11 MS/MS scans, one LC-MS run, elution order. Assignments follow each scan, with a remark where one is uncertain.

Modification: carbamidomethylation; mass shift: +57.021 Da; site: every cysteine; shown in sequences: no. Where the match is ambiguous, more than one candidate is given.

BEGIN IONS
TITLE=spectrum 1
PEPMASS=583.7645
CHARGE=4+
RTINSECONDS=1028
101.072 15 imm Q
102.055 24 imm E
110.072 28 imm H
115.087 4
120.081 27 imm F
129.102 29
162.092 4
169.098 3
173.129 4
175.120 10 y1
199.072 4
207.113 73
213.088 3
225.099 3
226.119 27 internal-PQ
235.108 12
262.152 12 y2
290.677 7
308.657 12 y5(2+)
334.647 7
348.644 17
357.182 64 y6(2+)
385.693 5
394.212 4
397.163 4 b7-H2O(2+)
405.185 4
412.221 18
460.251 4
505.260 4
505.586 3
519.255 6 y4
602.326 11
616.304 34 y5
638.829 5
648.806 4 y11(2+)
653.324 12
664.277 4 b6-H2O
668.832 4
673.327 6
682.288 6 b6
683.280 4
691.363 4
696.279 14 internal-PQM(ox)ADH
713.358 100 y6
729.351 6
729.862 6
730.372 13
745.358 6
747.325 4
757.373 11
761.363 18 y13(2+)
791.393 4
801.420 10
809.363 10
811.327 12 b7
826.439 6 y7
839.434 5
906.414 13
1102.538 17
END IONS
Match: M(ox)KDFGSEPQM(ox)ADHLPPQESR
Certainty: 0.90

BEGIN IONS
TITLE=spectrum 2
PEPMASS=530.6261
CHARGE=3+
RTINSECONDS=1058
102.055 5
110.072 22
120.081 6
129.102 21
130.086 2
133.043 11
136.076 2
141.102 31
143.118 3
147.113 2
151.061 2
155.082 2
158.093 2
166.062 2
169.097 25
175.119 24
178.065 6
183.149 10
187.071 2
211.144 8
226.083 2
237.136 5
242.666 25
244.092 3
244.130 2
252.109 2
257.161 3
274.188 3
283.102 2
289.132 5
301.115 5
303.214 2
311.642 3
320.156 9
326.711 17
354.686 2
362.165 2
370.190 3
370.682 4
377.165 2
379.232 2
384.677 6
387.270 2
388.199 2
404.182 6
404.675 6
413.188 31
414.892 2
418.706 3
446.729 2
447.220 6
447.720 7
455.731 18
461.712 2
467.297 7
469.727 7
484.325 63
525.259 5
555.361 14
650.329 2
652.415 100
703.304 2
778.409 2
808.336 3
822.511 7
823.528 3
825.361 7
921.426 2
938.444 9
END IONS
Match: no reliable match

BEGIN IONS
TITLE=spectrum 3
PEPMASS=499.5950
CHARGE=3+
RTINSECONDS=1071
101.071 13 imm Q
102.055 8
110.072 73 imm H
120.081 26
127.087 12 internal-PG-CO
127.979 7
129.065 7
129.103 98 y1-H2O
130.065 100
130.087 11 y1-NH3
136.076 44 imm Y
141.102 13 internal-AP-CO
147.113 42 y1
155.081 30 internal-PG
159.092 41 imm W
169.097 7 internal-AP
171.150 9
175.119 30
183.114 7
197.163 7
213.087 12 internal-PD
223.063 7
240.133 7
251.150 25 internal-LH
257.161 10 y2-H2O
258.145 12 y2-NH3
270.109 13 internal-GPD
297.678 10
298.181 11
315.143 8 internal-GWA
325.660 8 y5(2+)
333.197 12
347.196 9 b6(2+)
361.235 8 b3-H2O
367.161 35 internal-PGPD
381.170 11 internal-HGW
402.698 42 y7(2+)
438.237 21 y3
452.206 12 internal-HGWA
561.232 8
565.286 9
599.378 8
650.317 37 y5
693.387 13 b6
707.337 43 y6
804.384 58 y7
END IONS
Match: KLHGWAPGPDYQK
Certainty: 0.90

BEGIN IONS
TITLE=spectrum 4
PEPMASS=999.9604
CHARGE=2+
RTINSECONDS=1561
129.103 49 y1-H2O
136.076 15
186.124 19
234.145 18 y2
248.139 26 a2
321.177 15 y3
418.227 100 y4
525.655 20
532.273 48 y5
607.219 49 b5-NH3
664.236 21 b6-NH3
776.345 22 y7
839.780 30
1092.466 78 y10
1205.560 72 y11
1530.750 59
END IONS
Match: QFSNM(ox)GLLSQTEDNPSSK
Certainty: 0.90

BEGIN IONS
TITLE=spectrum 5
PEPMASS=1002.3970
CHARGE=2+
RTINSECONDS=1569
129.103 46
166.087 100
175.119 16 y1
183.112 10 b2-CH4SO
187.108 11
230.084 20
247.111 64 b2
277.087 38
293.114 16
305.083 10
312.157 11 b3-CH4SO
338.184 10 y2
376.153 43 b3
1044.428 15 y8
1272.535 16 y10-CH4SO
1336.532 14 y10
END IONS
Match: VM(ox)EYEYEAEM(ox)EETYR
Certainty: 0.90

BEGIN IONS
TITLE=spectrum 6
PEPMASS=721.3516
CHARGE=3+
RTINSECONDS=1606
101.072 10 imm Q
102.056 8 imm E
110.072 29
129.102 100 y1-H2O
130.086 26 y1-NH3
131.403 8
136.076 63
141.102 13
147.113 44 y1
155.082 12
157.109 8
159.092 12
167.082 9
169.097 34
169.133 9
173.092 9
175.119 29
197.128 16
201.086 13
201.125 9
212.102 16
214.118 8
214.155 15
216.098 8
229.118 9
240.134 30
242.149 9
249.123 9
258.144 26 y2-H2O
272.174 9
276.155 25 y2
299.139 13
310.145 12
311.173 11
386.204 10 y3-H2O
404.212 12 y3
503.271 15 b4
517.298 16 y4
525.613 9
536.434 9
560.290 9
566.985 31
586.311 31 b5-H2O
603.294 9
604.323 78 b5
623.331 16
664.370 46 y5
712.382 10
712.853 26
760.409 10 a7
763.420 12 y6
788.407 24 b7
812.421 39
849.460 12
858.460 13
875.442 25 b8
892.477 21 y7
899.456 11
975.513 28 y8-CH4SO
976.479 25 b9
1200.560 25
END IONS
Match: RQAFTPSSTM(ox)M(ox)EVFLQEK
Certainty: 0.99

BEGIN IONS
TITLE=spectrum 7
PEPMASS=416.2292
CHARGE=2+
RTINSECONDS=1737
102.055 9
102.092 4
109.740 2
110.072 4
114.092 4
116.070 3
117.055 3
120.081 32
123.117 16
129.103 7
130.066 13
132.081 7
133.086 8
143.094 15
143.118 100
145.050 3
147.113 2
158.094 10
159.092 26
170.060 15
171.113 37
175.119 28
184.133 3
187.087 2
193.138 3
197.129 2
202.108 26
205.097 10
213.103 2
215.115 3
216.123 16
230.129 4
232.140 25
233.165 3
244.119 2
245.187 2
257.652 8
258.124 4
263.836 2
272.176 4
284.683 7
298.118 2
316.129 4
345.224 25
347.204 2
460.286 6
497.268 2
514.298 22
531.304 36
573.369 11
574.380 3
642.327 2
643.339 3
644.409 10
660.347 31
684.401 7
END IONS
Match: no confident match

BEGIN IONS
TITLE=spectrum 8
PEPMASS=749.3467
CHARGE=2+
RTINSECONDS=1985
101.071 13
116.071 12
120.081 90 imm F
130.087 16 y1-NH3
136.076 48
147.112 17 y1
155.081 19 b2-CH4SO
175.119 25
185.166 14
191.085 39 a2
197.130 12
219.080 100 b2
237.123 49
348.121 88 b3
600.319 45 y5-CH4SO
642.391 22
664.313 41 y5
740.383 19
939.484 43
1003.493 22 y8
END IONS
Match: M(ox)AEFPLEPM(ox)LCK
Certainty: 0.90

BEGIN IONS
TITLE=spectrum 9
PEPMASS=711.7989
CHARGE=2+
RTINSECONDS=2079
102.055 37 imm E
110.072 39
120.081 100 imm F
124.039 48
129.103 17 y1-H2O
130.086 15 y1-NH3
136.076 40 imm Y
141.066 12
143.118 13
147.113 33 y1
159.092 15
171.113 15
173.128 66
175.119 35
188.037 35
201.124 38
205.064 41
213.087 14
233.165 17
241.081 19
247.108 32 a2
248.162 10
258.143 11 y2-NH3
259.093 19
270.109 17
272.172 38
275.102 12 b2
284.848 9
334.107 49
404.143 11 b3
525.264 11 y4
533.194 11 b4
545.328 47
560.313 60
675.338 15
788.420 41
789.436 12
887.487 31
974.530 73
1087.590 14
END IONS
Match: (pyro)-QYEEFAM(ox)SYQK
Certainty: 0.99
Further peaks fit a co-eluting peptide: GM(ox)ELSVLDSLNAR, 2+, precursor 710.86. Ions: y1 175.119, b2 205.064, b3 334.107, y5 560.313, y6 675.338, y7 788.420, y9 974.530

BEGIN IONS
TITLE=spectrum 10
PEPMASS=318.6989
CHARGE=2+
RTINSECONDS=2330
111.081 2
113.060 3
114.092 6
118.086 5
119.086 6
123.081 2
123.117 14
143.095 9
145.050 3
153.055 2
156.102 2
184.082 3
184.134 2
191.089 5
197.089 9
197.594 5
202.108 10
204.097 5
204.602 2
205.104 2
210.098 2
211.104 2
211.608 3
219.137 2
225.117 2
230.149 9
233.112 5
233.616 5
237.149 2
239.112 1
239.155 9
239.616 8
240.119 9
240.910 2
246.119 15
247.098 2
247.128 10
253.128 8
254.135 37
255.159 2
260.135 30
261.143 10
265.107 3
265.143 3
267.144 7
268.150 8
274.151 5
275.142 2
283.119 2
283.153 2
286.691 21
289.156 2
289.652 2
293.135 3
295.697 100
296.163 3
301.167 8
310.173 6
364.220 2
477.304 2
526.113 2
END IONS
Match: no reliable match

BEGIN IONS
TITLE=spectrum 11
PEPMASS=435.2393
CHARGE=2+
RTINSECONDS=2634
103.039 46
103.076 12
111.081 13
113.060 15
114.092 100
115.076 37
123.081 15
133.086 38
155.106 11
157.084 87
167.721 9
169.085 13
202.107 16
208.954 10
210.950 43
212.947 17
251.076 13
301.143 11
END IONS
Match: unidentified

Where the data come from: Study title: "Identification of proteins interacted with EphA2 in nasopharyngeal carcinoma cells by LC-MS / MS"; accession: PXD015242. Sample from Homo sapiens. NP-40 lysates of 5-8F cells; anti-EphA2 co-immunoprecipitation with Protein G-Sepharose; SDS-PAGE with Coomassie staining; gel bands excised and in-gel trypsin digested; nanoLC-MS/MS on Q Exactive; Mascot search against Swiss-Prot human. Experimental condition: strain: 5-8F nasopharyngeal carcinoma cell line; material: cell lysate; health: nasopharyngeal carcinoma; extract: anti-EphA2 co-immunoprecipitate, SDS-PAGE in-gel tryptic digest. The proteins underwent trypsin digestion. The instrument in this experiment was Q Exactive; ions were fragmented by HCD.